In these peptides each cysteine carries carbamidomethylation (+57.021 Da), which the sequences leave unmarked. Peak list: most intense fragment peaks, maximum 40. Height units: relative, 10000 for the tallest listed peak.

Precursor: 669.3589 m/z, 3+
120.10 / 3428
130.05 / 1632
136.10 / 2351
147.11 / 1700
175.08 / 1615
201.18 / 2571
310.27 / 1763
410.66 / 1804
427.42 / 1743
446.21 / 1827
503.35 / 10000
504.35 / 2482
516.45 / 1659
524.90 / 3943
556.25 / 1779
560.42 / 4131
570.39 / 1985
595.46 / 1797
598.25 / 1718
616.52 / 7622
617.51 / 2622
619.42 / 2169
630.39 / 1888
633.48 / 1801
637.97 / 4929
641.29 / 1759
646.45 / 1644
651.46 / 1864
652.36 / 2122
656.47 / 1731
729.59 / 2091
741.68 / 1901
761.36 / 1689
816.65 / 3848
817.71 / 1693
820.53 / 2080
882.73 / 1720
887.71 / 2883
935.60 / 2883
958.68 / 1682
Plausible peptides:
#1 ILDM(+15.99)NTSSGLAASLLGAISR (99%)
Mods: oxidation on M4 | Chemical formula: C84H148N24O30S | Precursor mass error: +1.7 ppm | Matched intensity: 52% | Cleavages seen: 10 of 19 | Protein: Golgi SNARE, putative (TGME49_223620, A0A125YTL1) | Protein positions: 198-217 | Organism: Toxoplasma gondii | Precursor neutral mass: 2005.055 Da
Peak labels: y1 175.08, y4 446.21, y5 503.35, y5+i 504.35, b10^2 524.90, b11^2 560.42, y6 616.52, y6+i 617.51, b13-H2O^2 630.39, y14^2 652.36, y7 729.59, y8 816.65, y8+i 817.71, y9 887.71, b9 935.60, y10 958.68

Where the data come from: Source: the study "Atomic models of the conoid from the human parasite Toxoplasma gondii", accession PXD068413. Species: Toxoplasma gondii. The enzyme used for digestion was trypsin. Instrument | Orbitrap Eclipse. Expect fragment mass errors of up to 0.5 m/z.